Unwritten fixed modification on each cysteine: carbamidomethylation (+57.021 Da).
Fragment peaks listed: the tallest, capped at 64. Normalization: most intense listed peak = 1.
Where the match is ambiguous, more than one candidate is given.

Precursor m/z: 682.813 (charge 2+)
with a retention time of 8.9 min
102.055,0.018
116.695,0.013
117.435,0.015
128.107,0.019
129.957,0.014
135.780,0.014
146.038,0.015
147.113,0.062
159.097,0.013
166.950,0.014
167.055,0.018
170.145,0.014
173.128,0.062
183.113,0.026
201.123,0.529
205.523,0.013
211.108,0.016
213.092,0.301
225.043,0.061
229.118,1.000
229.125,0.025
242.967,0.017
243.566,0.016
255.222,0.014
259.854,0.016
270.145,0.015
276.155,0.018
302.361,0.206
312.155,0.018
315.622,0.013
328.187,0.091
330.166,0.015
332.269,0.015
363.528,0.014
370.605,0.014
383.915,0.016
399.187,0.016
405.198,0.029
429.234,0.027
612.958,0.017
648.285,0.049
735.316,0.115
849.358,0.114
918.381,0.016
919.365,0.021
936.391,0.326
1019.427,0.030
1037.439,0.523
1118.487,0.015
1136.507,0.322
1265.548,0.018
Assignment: VEVTSNSNEEEK [high, 99%]
Mods: none; Elemental formula: C54H89N15O26; Calculated mass: 1363.6103 Da; Bonds covered: 10 of 11; Protein: Small ribosomal subunit protein uS2 (rpsB, Q5ZUS8); Organism: Legionella pneumophila; Measured neutral mass: 1363.611 Da
Identified fragments: y(1) +K 147.113, y(2) +E 276.155, y(3) +E 405.198, y(5) +NE 648.285, y(6) +S 735.316, y(7) +N 849.358, y(8) +S 936.391, y(9) +T 1037.439, y(10) +V 1136.507, y(11) +E 1265.548, b(2) +VE 229.118, b(3) +V 328.187, b(4) +T 429.234, y(8)-H2O 918.381, y(8)-NH3 919.365, y(9)-H2O 1019.427, y(10)-H2O 1118.487, b(2)-H2O 211.108, a(2) 201.123, internal EVT-H2O 312.155, internal EVT 330.166, immonium E 102.055

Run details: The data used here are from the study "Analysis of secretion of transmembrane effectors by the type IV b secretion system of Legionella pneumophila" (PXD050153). The sample is from Legionella pneumophila. For digestion, trypsin was used. MS instrument: Q Exactive | fragmentation: HCD.